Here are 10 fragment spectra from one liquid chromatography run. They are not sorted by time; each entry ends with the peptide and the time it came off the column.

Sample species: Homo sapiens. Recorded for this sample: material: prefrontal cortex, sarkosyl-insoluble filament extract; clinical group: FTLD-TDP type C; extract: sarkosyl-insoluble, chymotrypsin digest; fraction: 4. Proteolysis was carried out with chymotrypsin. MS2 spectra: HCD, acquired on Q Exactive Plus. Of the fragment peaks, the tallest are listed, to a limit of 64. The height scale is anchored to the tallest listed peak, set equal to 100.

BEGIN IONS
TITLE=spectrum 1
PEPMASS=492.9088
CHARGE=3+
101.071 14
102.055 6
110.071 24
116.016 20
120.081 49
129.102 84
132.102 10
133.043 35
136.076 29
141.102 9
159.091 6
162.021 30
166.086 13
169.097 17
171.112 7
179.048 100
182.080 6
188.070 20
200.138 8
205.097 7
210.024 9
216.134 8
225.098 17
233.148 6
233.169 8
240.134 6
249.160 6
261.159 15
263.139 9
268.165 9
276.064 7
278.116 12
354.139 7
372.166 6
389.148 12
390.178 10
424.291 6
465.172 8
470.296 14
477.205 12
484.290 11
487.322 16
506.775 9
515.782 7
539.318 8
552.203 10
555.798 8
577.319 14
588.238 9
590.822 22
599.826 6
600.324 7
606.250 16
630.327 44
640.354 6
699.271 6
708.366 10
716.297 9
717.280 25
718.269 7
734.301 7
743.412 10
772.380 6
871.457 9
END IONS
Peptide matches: {"KLLDC[+57.0215]LQESHSF": 0.99}
Peaks accounted for: 101.071 is imm Q, 102.055 is imm E, 110.071 is imm H, 120.081 is imm F, 133.043 is imm C(cam), 166.086 is y1+, 354.139 is int ESH, 372.166 is y3-H2O+, 389.148 is int LDC[+57.0215], 390.178 is y3+, 470.296 is b4+, 477.205 is y4+, 588.238 is y5-H2O+, 606.250 is y5+, 630.327 is b5+, 716.297 is y6-H2O+, 717.280 is y6-NH3+, 734.301 is y6+, 743.412 is b6+, 871.457 is b7+
Eluted at 72.3 min

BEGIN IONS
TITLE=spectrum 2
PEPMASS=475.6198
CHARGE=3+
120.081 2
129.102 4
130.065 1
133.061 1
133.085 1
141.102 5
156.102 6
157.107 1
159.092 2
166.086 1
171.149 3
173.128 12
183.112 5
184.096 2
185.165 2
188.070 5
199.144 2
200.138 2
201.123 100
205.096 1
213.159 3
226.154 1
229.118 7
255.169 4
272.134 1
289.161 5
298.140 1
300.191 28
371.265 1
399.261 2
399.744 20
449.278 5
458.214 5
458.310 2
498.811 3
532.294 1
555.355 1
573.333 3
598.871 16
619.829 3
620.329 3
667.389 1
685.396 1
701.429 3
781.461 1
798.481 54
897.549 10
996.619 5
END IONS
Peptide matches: {"DISLVVPKDRVAL": 0.99}
Peaks accounted for: 171.149 is int VV-CO, 185.165 is int LV-CO, 199.144 is int VV, 201.123 is a2+, 213.159 is int LV, 226.154 is int PK, 229.118 is b2+, 272.134 is int DR, 298.140 is b3-H2O+, 300.191 is int SLV, 399.261 is int SLVV, 399.744 is y7++, 449.278 is y8++, 458.310 is y4+, 498.811 is y9++, 555.355 is y10++, 573.333 is y5+, 598.871 is y11++, 667.389 is int PKDRVA, 701.429 is y6+, 781.461 is y7-NH3+, 798.481 is y7+, 897.549 is y8+, 996.619 is y9+
Eluted at 88.8 min

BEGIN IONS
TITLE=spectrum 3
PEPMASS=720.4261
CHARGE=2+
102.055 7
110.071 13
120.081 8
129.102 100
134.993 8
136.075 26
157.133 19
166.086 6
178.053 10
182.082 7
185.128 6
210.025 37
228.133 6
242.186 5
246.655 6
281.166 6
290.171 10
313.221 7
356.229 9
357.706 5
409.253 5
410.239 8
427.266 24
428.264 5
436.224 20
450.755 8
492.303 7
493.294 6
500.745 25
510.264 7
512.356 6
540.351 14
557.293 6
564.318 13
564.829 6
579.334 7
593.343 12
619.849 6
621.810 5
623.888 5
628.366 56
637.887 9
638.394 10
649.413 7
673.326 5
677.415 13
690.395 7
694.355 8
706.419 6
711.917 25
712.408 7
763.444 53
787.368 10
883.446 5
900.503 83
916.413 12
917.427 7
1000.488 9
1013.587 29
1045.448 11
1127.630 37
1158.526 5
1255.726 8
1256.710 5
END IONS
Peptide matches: {"AIKNIHGIRTGLF": 0.99}
Peaks accounted for: 110.071 is imm H, 120.081 is imm F, 157.133 is a2+, 166.086 is y1+, 185.128 is b2+, 228.133 is int NI, 242.186 is int IK, 313.221 is b3+, 356.229 is int IKN, 409.253 is b4-H2O+, 410.239 is b4-NH3+, 427.266 is b4+, 428.264 is int GIRT, 450.755 is y8++, 512.356 is a5+, 540.351 is b5+, 564.318 is y10++, 593.343 is y5+, 619.849 is y11-NH3++, 628.366 is y11++, 637.887 is b12++, 638.394 is b12++ isotope, 706.419 is y6+, 711.917 is precursor-NH3++, 763.444 is y7+, 900.503 is y8+, 1013.587 is y9+, 1127.630 is y10+, 1255.726 is y11+
Eluted at 63.9 min

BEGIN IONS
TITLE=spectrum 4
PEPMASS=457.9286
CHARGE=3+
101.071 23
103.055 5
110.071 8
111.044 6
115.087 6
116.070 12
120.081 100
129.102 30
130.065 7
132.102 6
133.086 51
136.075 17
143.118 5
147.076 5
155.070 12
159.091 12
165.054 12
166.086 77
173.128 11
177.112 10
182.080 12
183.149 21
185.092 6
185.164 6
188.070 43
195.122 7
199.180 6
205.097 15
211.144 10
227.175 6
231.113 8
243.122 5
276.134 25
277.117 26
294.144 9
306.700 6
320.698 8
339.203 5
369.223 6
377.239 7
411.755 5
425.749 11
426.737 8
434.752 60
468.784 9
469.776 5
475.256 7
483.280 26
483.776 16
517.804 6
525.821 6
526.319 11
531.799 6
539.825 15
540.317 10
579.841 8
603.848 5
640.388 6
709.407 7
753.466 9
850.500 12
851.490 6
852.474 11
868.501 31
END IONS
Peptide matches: {"KRNAAVIDPLQF": 0.99}
Peaks accounted for: 101.071 is imm Q, 120.081 is imm F, 166.086 is y1+, 183.149 is int PL-CO, 211.144 is int PL, 276.134 is y2-H2O+, 277.117 is y2-NH3+, 294.144 is y2+, 320.698 is b6++, 339.203 is int PLQ, 377.239 is b7++, 425.749 is b8-H2O++, 434.752 is b8++, 483.280 is b9++, 539.825 is b10++, 603.848 is b11++, 640.388 is b6+, 753.466 is b7+, 868.501 is b8+
Eluted at 85.1 min

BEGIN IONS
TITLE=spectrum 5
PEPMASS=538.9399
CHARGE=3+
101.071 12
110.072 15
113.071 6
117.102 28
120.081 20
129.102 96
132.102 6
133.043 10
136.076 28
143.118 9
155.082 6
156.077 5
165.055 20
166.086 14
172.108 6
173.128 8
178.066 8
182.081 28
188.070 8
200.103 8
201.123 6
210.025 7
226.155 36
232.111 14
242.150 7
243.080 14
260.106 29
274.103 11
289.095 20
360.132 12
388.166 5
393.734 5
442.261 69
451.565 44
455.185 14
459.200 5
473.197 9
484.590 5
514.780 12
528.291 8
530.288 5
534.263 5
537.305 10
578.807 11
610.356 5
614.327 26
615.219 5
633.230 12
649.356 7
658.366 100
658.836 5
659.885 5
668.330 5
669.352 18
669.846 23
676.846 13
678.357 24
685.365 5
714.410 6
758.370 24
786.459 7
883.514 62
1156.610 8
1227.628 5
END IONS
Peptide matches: {"VC[+57.0215]QATGDPKPRVTW": 0.99}
Peaks accounted for: 101.071 is imm Q, 133.043 is imm C(cam), 172.108 is int QA-CO, 173.128 is int VT-CO, 200.103 is int QA, 201.123 is int VT, 226.155 is int PK, 232.111 is a2+, 260.106 is b2+, 274.103 is int TGD, 289.095 is int C[+57.0215]Q, 360.132 is int C[+57.0215]QA, 388.166 is b3+, 393.734 is y6++, 442.261 is y7++, 459.200 is b4+, 578.807 is y10++, 614.327 is y11++, 658.366 is y5+, 669.352 is y12-H2O++, 669.846 is y12-NH3++, 678.357 is y12++, 758.370 is y13++, 786.459 is y6+, 883.514 is y7+, 1156.610 is y10+
Eluted at 47.7 min

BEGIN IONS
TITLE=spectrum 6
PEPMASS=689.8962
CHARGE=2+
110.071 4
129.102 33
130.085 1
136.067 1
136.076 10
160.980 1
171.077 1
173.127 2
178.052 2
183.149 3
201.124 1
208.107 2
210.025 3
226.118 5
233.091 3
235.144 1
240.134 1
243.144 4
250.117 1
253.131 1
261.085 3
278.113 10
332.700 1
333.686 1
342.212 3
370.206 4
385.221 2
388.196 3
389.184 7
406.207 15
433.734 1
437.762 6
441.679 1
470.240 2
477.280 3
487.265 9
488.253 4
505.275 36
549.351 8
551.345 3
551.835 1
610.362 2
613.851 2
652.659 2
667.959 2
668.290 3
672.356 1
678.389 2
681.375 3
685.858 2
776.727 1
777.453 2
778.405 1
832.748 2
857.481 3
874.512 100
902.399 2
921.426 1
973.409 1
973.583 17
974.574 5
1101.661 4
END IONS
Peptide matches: {"YNKVPVEKRVF": 0.99}
Peaks accounted for: 136.076 is imm Y, 243.144 is int NK, 250.117 is a2+, 261.085 is b2-NH3+, 278.113 is b2+, 342.212 is int NKV, 388.196 is b3-H2O+, 389.184 is b3-NH3+, 406.207 is b3+, 437.762 is y7++, 477.280 is a4+, 487.265 is b4-H2O+, 488.253 is b4-NH3+, 505.275 is b4+, 549.351 is y4+, 551.345 is y9++, 610.362 is int PVEKR, 678.389 is y5+, 681.375 is precursor-NH3++, 777.453 is y6+, 857.481 is y7-NH3+, 874.512 is y7+, 973.583 is y8+, 1101.661 is y9+
Eluted at 38.8 min

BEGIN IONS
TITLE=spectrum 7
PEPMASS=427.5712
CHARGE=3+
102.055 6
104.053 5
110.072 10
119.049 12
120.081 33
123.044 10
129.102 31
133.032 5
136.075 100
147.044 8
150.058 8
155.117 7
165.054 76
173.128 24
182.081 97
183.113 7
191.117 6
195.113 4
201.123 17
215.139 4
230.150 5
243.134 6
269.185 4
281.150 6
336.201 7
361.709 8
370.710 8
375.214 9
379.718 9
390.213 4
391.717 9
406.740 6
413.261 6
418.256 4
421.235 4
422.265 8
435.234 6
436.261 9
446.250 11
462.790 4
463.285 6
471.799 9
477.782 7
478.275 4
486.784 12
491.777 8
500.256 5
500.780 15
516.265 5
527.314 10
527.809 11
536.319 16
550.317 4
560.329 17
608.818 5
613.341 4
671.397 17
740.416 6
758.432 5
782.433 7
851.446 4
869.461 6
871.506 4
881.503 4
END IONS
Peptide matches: {"FARAPKSIEVY": 0.99}
Peaks accounted for: 102.055 is imm E, 120.081 is imm F, 136.075 is imm Y, 173.128 is int SI-CO, 182.081 is y1+, 183.113 is int SI-H2O, 191.117 is a2+, 201.123 is int SI, 215.139 is int IE-CO, 243.134 is int IE, 281.150 is y2+, 336.201 is b6++, 370.710 is b7-H2O++, 375.214 is b3+, 379.718 is b7++, 418.256 is a4+, 436.261 is b8++, 446.250 is b4+, 491.777 is b9-H2O++, 500.780 is b9++, 550.317 is b10++, 671.397 is b6+, 740.416 is b7-H2O+, 758.432 is b7+, 871.506 is b8+
Eluted at 51.5 min

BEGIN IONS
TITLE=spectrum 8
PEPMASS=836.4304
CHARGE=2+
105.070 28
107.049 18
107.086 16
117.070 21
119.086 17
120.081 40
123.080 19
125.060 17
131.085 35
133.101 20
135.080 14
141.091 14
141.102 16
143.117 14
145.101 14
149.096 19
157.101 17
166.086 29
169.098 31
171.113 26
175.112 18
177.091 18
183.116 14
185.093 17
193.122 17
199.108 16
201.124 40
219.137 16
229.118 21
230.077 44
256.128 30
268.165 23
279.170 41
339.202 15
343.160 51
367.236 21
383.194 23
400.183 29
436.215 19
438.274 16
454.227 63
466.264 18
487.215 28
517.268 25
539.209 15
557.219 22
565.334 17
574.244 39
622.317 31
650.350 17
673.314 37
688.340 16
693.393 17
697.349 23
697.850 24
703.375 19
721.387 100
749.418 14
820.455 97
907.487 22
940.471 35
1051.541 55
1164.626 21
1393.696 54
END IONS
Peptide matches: {"APSPTPAVVSSGLNDLF": 0.99}
Peaks accounted for: 120.081 is imm F, 141.102 is a2+, 166.086 is y1+, 169.098 is b2+, 256.128 is b3+, 268.165 is int PAV, 279.170 is y2+, 343.160 is int LND, 367.236 is int PAVV, 383.194 is int PSPT, 400.183 is int GLND, 436.215 is b5-H2O+, 454.227 is b5+, 466.264 is int PTPAV, 565.334 is int PTPAVV, 622.317 is b7+, 693.393 is a8+, 703.375 is b8-H2O+, 721.387 is b8+, 820.455 is b9+, 907.487 is b10+, 1051.541 is b12+, 1164.626 is b13+, 1393.696 is b15+
Eluted at 97.6 min

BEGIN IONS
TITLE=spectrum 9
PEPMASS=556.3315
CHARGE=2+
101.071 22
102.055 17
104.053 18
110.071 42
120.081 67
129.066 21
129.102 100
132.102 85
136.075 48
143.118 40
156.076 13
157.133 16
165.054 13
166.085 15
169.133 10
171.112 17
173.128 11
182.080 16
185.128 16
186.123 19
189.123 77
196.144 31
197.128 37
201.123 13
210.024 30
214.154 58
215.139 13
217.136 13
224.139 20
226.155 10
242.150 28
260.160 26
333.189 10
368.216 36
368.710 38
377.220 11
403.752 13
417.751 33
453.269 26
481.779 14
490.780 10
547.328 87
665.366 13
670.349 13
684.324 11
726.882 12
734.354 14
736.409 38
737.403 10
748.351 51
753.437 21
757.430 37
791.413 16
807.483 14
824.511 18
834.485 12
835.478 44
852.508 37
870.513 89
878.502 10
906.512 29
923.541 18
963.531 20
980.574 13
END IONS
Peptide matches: {"QLLGRNAVAGL": 0.99}
Peaks accounted for: 101.071 is a1+, 129.066 is int AG, 132.102 is y1+, 171.112 is y2-H2O+, 189.123 is y2+, 214.154 is a2+, 224.139 is b2-H2O+, 242.150 is b2+, 260.160 is y3+, 333.189 is b6-NH3++, 368.216 is b7-H2O++, 368.710 is b7-NH3++, 377.220 is b7++, 417.751 is b8-H2O++, 453.269 is b9-H2O++, 481.779 is b10-H2O++, 490.780 is b10++, 547.328 is precursor-H2O++, 665.366 is b6-NH3+, 736.409 is b7-NH3+, 753.437 is b7+, 757.430 is y8+, 824.511 is a8+, 835.478 is b8-NH3+, 852.508 is b8+, 870.513 is y9+, 906.512 is b9-NH3+, 923.541 is b9+, 963.531 is b10-NH3+
Eluted at 72.9 min

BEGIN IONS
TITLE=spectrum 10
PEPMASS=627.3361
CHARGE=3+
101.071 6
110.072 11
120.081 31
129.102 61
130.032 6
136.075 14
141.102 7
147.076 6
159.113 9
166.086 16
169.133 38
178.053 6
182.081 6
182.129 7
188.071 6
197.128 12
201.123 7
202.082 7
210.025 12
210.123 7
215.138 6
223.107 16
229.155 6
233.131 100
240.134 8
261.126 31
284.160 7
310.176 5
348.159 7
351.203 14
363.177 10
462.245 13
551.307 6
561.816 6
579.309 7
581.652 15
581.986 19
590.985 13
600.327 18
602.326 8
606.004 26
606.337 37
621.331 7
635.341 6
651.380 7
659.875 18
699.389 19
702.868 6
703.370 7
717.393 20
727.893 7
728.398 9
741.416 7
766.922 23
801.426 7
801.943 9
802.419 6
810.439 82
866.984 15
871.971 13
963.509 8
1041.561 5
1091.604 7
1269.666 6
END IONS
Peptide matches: {"M[+15.9949]LSVDNLKLRDVEKGF": 0.99}
Peaks accounted for: 120.081 is imm F, 166.086 is y1+, 197.128 is b2-CH4SO+, 201.123 is int LS, 223.107 is y2+, 233.131 is a2+, 261.126 is b2+, 284.160 is b3-CH4SO+, 348.159 is b3+, 351.203 is y3+, 579.309 is y5+, 606.004 is precursor-CH4SO+++, 606.337 is precursor-CH4SO+++ isotope, 621.331 is precursor-H2O+++, 659.875 is y11++, 717.393 is y12++, 766.922 is y13++, 801.426 is y14-H2O++, 810.439 is y14++, 866.984 is y15++
Eluted at 84.1 min